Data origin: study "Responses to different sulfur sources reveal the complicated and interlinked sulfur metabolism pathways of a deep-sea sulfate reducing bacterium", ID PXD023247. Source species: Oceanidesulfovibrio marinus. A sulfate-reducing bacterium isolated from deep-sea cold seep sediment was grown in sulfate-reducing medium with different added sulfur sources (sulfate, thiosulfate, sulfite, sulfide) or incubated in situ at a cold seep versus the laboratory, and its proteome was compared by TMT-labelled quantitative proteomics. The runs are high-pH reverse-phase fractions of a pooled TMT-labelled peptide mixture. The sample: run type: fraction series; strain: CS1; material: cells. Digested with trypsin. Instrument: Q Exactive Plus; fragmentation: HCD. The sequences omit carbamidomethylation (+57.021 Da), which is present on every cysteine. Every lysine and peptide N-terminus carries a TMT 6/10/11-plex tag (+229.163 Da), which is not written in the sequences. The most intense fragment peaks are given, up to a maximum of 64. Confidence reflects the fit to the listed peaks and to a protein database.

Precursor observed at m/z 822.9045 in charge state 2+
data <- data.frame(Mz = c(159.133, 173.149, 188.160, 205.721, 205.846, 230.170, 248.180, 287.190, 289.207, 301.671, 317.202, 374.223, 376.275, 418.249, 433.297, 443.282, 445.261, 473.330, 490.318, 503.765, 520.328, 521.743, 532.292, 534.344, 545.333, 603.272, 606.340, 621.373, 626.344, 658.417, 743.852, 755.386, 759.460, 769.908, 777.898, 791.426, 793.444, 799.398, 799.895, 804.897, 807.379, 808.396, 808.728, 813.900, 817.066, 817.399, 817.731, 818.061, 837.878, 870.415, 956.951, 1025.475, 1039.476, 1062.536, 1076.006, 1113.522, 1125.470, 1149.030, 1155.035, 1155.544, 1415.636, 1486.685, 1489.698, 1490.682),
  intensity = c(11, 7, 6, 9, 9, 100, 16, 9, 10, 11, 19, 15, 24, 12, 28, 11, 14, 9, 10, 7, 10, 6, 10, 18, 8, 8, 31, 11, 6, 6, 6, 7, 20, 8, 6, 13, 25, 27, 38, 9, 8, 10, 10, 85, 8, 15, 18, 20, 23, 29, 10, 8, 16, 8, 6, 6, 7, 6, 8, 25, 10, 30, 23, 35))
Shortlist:
#1 GSASGW[+31.9898]GCTSGK (85%)
Modifications: dioxidation on W6
Precursor mass error: -2.1 ppm
Share of listed intensity explained: 33%
Cleavages seen: 9 of 11
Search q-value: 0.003
Source protein: Large ribosomal subunit protein uL15 (rplO, A0A6P1ZGD1)
Residues: 22-33
Order not shown by the fragments: G5-W6, G7-C8
Fragment ions: [(230.17, "tag ion"), (287.19, "b1"), (374.22, "b2"), (376.28, "y1"), (433.30, "y2"), (445.26, "b3"), (520.33, "y3"), (532.29, "b4"), (621.37, "y4"), (807.38, "b6"), (813.90, "precursor-H2O 2+"), (1039.48, "y7-NH3"), (1113.52, "y8"), (1125.47, "b9")]